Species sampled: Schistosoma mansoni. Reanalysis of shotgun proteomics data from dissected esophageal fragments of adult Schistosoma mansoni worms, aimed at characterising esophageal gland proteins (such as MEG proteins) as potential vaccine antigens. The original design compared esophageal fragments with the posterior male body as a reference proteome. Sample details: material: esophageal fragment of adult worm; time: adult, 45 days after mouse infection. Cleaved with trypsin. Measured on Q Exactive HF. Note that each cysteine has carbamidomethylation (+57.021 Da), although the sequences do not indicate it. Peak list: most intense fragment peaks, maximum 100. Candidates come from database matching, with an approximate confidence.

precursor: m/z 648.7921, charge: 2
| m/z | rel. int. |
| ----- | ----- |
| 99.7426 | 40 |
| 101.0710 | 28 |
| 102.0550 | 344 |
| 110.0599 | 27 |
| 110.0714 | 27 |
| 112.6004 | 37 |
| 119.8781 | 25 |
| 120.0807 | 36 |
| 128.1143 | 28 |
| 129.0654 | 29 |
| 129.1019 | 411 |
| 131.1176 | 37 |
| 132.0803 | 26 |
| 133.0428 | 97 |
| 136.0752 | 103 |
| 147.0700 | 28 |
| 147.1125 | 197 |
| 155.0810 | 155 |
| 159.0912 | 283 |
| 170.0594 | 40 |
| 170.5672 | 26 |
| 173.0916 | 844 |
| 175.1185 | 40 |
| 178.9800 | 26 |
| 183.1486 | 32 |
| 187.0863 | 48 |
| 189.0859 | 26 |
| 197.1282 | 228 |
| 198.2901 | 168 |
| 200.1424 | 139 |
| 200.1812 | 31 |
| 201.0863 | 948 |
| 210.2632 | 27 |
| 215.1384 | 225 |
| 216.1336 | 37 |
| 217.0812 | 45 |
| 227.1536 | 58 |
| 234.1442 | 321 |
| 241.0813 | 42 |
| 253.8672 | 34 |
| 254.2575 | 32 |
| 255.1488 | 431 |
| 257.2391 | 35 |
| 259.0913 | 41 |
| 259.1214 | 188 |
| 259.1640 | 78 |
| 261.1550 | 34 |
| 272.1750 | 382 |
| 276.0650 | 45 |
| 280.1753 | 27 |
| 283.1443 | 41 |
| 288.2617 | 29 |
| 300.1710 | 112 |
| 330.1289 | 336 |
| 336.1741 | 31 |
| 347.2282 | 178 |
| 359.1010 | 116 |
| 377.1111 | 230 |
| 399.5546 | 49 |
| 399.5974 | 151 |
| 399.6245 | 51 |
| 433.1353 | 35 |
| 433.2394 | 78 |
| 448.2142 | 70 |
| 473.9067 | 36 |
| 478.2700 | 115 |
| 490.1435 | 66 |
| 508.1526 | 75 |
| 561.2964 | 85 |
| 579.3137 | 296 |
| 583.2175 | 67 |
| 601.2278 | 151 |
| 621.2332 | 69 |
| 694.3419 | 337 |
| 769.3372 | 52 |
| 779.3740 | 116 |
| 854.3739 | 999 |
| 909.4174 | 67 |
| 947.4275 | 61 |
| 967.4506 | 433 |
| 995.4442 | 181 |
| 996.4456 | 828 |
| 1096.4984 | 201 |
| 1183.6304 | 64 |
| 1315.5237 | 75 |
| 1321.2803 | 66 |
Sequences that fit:
1. AEEICDTMISK (99%)
Modifications: only the fixed ones
Error: -3.2 ppm
Intensity explained: 53%
Bonds covered: 9 of 10
From protein: Alanine--tRNA ligase (G4VNT2)
Location: 654-664
Taxon: Schistosoma mansoni
Neutral mass: 1295.570 Da
Stretches of unproven order: A1-E2
Peak labels: 854.3739 (y7); 201.0863 (b2); 173.0916 (a2); 967.4506 (y8); 129.1019 (y1-H2O); 102.0550 (E immonium); 694.3419 (y6); 330.1289 (b3); 234.1442 (y2); 579.3137 (y5); 377.1111 (internal-CDT); 1096.4984 (y9); 147.1125 (y1); 347.2282 (y3); 359.1010 (internal-CDT-H2O); 478.2700 (y4); 133.0428 (C(cam) immonium); 508.1526 (internal-CDTM); 276.0650 (internal-CD); 217.0812 (internal-DT); 241.0813 (internal-EE-H2O); 259.0913 (internal-EE); 216.1336 (y2-H2O); 189.0859 (internal-DT-CO)
Probable second peptide in the scan: WLSESMGASQAK (2+, m/z 647.81): 300.1710 (b2); 433.2394 (y4); 561.2964 (y6); 779.3740 (y8); 995.4442 (y10)